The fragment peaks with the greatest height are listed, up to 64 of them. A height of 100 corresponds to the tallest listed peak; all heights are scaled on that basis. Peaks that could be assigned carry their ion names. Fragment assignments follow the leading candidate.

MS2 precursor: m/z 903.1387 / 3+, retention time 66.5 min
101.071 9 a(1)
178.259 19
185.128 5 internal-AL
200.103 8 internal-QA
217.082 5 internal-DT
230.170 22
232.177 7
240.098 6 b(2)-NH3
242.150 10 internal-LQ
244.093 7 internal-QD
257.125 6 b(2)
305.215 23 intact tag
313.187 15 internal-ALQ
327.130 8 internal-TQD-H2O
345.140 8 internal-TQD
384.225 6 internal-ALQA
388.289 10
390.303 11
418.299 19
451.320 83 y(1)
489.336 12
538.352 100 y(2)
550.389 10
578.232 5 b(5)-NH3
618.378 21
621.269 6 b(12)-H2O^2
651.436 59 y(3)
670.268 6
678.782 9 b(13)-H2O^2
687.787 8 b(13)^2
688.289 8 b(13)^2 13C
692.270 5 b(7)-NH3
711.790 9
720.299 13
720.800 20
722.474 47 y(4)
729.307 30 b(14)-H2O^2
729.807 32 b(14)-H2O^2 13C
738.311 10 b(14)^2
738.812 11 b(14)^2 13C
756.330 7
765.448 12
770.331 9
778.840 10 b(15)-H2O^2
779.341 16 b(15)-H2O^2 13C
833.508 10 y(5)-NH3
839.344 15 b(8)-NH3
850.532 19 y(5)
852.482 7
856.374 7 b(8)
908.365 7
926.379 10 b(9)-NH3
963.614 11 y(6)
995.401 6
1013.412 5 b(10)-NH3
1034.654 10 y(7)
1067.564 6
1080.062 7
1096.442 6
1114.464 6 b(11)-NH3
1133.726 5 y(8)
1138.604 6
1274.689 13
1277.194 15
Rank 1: QQNSHGGFSSTQDTVVALQALSK(tmtpro)
Certainty: 99%
Elemental formula: C109[13C]7H188N32[15N]2O40 | Share of listed intensity explained: 70% | Bonds covered: 12 of 22 | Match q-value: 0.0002 | Neutral mass: 2706.394 Da

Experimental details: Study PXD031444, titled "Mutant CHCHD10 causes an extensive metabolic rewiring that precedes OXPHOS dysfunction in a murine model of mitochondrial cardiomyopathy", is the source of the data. Sample species: Mus musculus. Sample details: material: heart. Protease: trypsin. Tandem mass spectra were obtained on Orbitrap Fusion Lumos by means of HCD fragmentation.